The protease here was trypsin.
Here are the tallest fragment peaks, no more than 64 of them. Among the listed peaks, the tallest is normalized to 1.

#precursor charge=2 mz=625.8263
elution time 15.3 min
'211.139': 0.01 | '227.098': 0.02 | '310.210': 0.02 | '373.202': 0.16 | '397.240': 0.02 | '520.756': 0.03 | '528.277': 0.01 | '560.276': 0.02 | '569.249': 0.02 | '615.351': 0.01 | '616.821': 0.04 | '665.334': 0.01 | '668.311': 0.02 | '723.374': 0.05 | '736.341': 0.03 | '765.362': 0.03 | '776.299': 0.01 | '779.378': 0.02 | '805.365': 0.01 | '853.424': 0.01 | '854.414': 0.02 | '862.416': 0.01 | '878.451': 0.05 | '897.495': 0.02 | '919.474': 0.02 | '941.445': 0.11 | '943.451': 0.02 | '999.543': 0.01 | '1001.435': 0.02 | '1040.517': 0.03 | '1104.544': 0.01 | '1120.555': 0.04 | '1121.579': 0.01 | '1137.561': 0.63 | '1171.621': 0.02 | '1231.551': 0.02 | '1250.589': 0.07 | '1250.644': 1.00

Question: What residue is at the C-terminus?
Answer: Lysine, K.

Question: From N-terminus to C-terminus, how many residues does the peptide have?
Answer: Peptide length = 11 residues.

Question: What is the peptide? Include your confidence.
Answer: IPVSMHNVPEK
Estimated confidence: 99%
Competing matches: none found

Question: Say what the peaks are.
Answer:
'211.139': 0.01 [b2] | '227.098': 0.02 [unknown] | '310.210': 0.02 [b3] | '373.202': 0.16 [y3] | '397.240': 0.02 [b4] | '520.756': 0.03 [y9++] | '528.277': 0.01 [b5] | '560.276': 0.02 [y10-H2O++] | '569.249': 0.02 [unknown] | '615.351': 0.01 [unknown] | '616.821': 0.04 [prec-H2O++] | '665.334': 0.01 [b6] | '668.311': 0.02 [unknown] | '723.374': 0.05 [y6] | '736.341': 0.03 [unknown] | '765.362': 0.03 [unknown] | '776.299': 0.01 [unknown] | '779.378': 0.02 [b7] | '805.365': 0.01 [unknown] | '853.424': 0.01 [unknown] | '854.414': 0.02 [y7] | '862.416': 0.01 [unknown] | '878.451': 0.05 [b8] | '897.495': 0.02 [unknown] | '919.474': 0.02 [unknown] | '941.445': 0.11 [y8] | '943.451': 0.02 [unknown] | '999.543': 0.01 [unknown] | '1001.435': 0.02 [unknown] | '1040.517': 0.03 [y9] | '1104.544': 0.01 [b10] | '1120.555': 0.04 [y10-NH3] | '1121.579': 0.01 [unknown] | '1137.561': 0.63 [y10] | '1171.621': 0.02 [unknown] | '1231.551': 0.02 [unknown] | '1250.589': 0.07 [unknown] | '1250.644': 1.00 [prec]

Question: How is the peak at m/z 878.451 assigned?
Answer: For m/z 878.451, the assignment is b8: the first 8 residues (IPVSMHNV), charge 1+.

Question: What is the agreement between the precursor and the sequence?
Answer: theoretical_mz=625.8317; error=-8.7 ppm.